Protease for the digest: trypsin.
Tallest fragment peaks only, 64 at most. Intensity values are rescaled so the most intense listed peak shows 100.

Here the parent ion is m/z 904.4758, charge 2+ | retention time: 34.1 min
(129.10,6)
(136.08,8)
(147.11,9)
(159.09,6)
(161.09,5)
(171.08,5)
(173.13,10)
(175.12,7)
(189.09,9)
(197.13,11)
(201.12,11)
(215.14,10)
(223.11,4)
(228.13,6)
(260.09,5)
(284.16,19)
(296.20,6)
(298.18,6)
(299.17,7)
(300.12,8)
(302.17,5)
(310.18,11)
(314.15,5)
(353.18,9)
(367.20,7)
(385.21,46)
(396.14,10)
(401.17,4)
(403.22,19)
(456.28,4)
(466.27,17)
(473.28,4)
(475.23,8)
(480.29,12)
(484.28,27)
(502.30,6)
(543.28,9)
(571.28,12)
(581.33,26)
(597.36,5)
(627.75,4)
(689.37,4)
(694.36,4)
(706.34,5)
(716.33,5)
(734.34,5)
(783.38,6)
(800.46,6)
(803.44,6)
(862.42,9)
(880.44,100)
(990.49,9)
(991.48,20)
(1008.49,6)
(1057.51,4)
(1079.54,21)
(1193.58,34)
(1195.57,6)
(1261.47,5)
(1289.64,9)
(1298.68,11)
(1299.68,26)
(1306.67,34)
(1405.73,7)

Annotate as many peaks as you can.
y1-18 (129.10), immonium Y (136.08), y1 (147.11), a2 (161.09), b2-18 (171.08), int. TV-28 (173.13), b2 (189.09), int. TL-18 (197.13), int. TV (201.12), int. TL (215.14), int. LN (228.13), b3-18 (284.16), int. LNA (299.17), int. PSD (300.12), b3 (302.17), y2 (310.18), int. NAQ (314.15), b4-18 (385.21), int. PSDT (401.17), b4 (403.22), y4 (480.29), b5-18 (484.28), b5 (502.30), int. PSDTGL (571.28), y5 (581.33), b6-18 (597.36), y13-18^2 (694.36), y7 (783.38), b8 (800.46), y8-18 (862.42), y8 (880.44), y9-18 (990.49), y9-17 (991.48), y9 (1008.49), y10 (1079.54), y11 (1193.58), y12-17 (1289.64), y12 (1306.67), y13 (1405.73)

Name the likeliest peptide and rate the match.
STLTVLNAQPSDTGLYK, 99%

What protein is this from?
PDGF- and VEGF-receptor related, isoform J (Pvr, E1JHB7), residues 396 to 412 (not unique: other genes encoding it, 2).